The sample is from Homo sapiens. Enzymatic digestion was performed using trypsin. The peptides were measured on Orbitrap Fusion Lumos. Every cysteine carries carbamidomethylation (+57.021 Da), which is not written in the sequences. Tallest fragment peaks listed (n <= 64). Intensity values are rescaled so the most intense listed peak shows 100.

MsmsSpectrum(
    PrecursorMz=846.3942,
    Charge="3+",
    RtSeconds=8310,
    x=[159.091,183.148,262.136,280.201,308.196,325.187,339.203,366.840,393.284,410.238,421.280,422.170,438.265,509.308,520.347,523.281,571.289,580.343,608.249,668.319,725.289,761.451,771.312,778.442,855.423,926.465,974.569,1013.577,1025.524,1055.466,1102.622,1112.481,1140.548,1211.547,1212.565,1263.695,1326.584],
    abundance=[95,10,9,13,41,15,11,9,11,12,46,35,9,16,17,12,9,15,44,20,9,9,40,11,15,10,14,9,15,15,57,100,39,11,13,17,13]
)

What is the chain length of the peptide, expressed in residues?
Residues: 23.

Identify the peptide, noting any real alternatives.
TGLSNPDGLAVDWVGGNLYWCDK
Estimated probability: 99%

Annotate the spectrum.
159.091 imm(W) | 262.136 y2 | 422.170 y3 | 608.249 y4 | 771.312 y5 | 855.423 b9 | 926.465 b10 | 1025.524 b11 | 1055.466 y8 | 1112.481 y9 | 1140.548 b12 | 1211.547 y10

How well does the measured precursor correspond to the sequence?
A theoretical m/z of 846.3970 puts the error at -3.3 ppm.

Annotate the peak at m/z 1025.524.
At m/z 1025.524 the ion is b11, which denotes the first 11 residues (TGLSNPDGLAV), charge 1+.

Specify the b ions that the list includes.
b9, b10, b11 and b12.

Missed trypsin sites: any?
Zero.